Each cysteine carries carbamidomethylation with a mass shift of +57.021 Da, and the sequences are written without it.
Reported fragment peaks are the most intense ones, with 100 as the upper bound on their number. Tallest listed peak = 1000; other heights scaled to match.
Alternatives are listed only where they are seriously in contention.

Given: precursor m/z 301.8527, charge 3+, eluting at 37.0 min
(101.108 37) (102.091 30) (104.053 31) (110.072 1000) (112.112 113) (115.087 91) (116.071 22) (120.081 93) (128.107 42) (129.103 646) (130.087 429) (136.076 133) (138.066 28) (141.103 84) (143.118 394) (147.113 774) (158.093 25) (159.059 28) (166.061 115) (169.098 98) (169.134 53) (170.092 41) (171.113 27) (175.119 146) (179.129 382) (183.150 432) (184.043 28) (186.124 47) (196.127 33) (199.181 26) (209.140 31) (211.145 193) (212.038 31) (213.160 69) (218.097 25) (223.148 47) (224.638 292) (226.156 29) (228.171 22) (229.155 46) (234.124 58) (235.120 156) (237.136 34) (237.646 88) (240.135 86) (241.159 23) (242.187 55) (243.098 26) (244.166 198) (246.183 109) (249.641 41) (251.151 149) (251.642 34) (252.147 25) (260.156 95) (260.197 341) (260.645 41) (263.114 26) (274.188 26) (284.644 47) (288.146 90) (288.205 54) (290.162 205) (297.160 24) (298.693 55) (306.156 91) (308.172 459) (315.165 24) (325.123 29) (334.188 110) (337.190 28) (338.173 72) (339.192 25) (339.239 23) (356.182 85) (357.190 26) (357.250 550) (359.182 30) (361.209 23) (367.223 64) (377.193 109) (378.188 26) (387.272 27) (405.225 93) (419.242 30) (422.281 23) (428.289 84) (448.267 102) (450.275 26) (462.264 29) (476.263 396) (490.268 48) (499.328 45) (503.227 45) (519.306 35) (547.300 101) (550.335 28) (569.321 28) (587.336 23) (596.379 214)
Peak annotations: 147.113 y1 +K, 260.197 y2 +L, 357.250 y3 +P, 179.129 y3^2, 428.289 y4 +A, 499.328 y5 +A, 596.379 y6 +P, 298.693 y6^2, 367.223 y7^2 +H, 171.113 b2 +GI, 308.172 b3 +H, 405.225 b4 +P, 476.263 b5 +A, 547.300 b6 +A, 129.103 y1-H2O, 130.087 y1-NH3, 242.187 y2-H2O, 339.239 y3-H2O, 290.162 b3-H2O, 143.118 a2, 448.267 a5, 519.306 a6, 141.103 internal PA-CO, 169.098 internal PA, 183.150 internal PL-CO, 211.145 internal PL, 235.120 internal HP, 240.135 internal PAA, 251.151 internal IH, 306.156 internal HPA, 337.190 internal PAAP, 377.193 internal HPAA, 419.242 internal IHPA, 450.275 internal PAAPL, 101.108 immonium K, 110.072 immonium H
Best match: GIHPAAPLK
Reliability: 0.99
Mods: none
Elemental formula: C42H70N12O10
Theoretical neutral mass: 902.5338 Da
Error: +2.7 ppm
Bonds covered: 7 of 8
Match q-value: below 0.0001
From protein: Pyruvate dehydrogenase E1 component subunit alpha (l(b002), A5JTL8)
Protein's organism: Bombyx mori
Observed mass: 902.536 Da

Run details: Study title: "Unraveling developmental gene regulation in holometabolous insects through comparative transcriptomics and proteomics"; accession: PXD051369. The sample originates from Bombyx mori. Conditions of this sample: material: whole animal; time: pupa, day 3 post-pupation; stage: pupa. Digestion protease: trypsin. The measurements used Orbitrap Exploris 480 as the mass spectrometer and HCD for fragmentation.